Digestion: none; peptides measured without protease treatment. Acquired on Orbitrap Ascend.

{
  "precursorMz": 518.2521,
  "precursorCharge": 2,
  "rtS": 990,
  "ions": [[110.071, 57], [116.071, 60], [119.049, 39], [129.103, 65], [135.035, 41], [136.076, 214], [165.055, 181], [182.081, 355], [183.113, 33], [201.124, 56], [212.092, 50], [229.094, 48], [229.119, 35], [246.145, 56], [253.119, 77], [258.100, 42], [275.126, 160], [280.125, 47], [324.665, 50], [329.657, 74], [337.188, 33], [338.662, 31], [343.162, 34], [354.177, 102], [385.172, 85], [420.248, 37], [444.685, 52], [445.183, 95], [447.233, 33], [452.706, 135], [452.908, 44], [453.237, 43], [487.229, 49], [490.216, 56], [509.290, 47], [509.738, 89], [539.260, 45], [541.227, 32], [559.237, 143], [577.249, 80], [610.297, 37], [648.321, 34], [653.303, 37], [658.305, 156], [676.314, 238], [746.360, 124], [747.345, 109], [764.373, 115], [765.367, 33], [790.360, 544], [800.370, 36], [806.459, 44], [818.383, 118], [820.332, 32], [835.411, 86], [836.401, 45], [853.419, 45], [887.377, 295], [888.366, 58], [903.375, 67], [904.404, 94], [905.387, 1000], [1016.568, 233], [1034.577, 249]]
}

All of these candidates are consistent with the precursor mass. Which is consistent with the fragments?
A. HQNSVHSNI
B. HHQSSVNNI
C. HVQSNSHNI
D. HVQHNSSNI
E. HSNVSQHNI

B

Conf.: 99%
Assigned peaks: 246.145 [y2]; 275.126 [b2]; 490.216 [b4]; 577.249 [b5]; 676.314 [b6]; 338.662 [b6^2]; 790.360 [b7]; 904.404 [b8]; 452.706 [b8^2]; 229.119 [y2-NH3]; 343.162 [y3-NH3]; 385.172 [b3-H2O]; 559.237 [b5-H2O]; 280.125 [b5-H2O^2]; 658.305 [b6-H2O]; 329.657 [b6-H2O^2]; 887.377 [b8-NH3]; 648.321 [a6]; 509.738 [p-NH3^2]; 110.071 [imm(H)]